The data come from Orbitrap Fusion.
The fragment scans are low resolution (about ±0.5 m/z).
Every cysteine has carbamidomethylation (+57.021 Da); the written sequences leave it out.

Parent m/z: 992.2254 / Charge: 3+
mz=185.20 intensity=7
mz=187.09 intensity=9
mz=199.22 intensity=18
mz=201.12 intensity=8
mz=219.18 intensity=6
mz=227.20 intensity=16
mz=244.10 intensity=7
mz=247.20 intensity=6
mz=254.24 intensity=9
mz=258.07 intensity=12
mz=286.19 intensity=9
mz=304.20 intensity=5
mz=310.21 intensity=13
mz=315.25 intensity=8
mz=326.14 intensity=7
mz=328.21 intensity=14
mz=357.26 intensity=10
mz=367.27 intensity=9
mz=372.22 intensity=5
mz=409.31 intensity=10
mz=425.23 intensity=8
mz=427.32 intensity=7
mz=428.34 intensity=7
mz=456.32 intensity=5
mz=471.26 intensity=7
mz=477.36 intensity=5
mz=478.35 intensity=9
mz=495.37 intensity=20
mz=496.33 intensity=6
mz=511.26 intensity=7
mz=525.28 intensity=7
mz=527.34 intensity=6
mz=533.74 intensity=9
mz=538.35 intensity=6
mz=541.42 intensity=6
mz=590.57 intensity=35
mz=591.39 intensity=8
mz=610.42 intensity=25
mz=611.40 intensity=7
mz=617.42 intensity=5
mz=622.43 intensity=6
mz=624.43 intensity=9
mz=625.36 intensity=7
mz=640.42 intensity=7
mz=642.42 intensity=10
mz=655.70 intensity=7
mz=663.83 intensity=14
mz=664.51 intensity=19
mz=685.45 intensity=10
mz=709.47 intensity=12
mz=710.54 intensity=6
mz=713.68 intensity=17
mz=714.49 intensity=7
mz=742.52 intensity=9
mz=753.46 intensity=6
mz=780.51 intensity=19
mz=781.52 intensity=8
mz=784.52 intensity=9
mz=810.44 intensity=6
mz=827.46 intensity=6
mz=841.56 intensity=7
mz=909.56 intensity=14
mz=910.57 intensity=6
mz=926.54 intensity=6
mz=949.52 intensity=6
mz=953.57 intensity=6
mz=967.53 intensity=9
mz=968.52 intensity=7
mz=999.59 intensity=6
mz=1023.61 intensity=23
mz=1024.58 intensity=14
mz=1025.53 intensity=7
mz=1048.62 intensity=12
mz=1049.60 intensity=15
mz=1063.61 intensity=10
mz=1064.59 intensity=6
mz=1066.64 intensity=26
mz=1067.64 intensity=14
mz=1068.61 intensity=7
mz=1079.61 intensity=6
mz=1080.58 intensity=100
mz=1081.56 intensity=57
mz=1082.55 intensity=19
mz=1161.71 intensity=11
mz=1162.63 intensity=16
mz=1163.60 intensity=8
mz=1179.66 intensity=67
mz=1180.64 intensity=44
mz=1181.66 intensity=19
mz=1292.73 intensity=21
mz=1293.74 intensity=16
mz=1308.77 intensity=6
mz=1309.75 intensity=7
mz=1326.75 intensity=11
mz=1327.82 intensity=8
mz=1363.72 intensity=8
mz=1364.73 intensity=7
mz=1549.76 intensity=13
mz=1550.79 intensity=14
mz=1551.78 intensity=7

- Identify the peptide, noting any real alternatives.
  LITVNTPDLVLFVGEALVGNEAVDQLVK[Label:13C(6)15N(2)] - 0.99

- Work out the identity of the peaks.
  a2 199.22, b2 227.20, y2 254.24, b3-H2O 310.21, b3 328.21, y3 367.27, b4-H2O 409.31, b4 427.32, y4-H2O 477.36, y4-NH3 478.35, y4 495.37, y4 iso1 496.33, b5 541.42, y11²⁺ or b11²⁺ 590.57, y5 610.42, y5 iso1 611.40, b6-H2O 624.43, b6 642.42, y6 709.47, y6 iso1 710.54, y7 780.51, y7 iso1 781.52, y8 909.56, y8 iso1 910.57, b9-H2O 949.52, b9 967.53, b9 iso1 968.52, y9 1023.61, y9 iso1 1024.58, b10-H2O 1048.62, b10-NH3 1049.60, y10-NH3 1063.61, y10-NH3 iso1 1064.59, b10 1066.64, b10 iso1 1067.64, y10 1080.58, y10 iso1 1081.56, b11-H2O or y11-H2O 1161.71, y11-NH3 or b11-NH3 1162.63, y11 1179.66, y11 iso1 1180.64, y12 1292.73, y12 iso1 1293.74, b12-H2O 1308.77, b12-NH3 1309.75, b12 1326.75, b12 iso1 1327.82, y13 1363.72, y13 iso1 1364.73, y15 1549.76, y15 iso1 1550.79

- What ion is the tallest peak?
  Peak m/z 1080.58 -> y10: the last 10 residues (GNEAVDQLVK), charge 1+.